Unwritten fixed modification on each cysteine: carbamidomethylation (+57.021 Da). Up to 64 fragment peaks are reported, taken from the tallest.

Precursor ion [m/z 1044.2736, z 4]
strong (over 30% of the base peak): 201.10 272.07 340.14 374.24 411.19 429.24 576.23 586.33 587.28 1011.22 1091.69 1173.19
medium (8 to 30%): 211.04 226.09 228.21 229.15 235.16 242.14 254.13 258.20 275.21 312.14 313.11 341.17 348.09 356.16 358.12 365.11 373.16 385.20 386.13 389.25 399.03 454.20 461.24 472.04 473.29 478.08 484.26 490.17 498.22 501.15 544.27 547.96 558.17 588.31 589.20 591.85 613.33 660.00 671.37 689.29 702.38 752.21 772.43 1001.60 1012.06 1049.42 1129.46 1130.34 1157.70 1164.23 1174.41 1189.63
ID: EVEAFLQETGITSGAALIYCPHTTAGITINENADPDVKK (weak) or EVEAFLQETGLTSGAALIYCPHTTAGITINENADPDVKK (weak)
The sequence fits with Ile and with Leu.
Neutral mass: 4173.065 Da
Peak identities for the leading candidate: 275.21 = y2; 374.24 = y3; 586.33 = y5; 772.43 = y7; 1129.46 = y10; 1011.22 = y19++; 229.15 = b2; 358.12 = b3; 429.24 = b4; 576.23 = b5; 689.29 = b6; 258.20 = y2-NH3; 211.04 = b2-H2O; 340.14 = b3-H2O; 411.19 = b4-H2O; 671.37 = b6-H2O; 201.10 = a2; 1189.63 = a11; 587.28 = y5 isotope; 1130.34 = y10 isotope

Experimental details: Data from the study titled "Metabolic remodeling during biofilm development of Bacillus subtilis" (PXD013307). The sample analysed here came from Bacillus subtilis subsp. subtilis NCIB 3610 = ATCC 6051 = DSM 10. The sample: strain: NCIB 3610; material: pellicle biofilm cells; time: 32 h. The proteins underwent trypsin digestion. Fragmentation mode: HCD. Low-resolution MS/MS; allow 0.5 m/z on fragment masses.